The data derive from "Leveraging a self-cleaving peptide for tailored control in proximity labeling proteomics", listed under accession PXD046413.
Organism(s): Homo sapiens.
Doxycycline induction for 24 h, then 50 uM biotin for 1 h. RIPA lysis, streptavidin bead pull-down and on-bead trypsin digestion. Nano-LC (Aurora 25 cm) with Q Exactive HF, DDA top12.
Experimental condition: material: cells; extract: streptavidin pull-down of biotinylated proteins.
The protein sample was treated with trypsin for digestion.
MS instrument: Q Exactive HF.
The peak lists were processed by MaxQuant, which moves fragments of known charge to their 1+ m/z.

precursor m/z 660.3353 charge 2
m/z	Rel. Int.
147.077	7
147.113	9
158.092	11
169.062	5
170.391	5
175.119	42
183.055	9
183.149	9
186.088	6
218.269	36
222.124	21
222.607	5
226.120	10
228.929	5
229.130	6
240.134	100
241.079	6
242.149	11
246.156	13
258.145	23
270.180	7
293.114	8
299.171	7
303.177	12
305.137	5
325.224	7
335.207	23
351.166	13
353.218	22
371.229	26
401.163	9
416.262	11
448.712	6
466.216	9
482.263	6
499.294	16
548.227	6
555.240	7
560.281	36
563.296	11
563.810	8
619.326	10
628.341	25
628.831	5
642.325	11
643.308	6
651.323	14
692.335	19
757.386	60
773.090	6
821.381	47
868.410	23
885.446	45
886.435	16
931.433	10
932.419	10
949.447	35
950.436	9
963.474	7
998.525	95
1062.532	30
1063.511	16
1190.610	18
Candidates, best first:
* EKLQEEM(ox)LQR, very high
PTMs: oxidation on M7 | Theoretical neutral mass: 1318.6551 Da | Precursor mass error: +0.7 ppm | Intensity explained: 64% | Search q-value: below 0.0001 | From protein: Vimentin (VIM, P08670) | Residues: 187-196 | Taxon: Homo sapiens | Precursor neutral mass: 1318.656 Da | Order not shown by the fragments: none
Peak assignments: 158.092 -> y1-NH3, 175.119 -> y1, 240.134 -> b2-H2O, 242.149 -> int LQ, 258.145 -> b2, 303.177 -> y2, 353.218 -> b3-H2O, 371.229 -> b3, 416.262 -> y3, 466.216 -> y7-H2O++, 482.263 -> b4-NH3, 499.294 -> b4, 563.296 -> y4, 628.341 -> b5, 651.323 -> prec-H2O++, 692.335 -> y5, 757.386 -> b6, 821.381 -> y6, 885.446 -> y7-CH4SO, 931.433 -> y7-H2O, 932.419 -> y7-NH3, 949.447 -> y7, 998.525 -> y8-CH4SO, 1062.532 -> y8, 1190.610 -> y9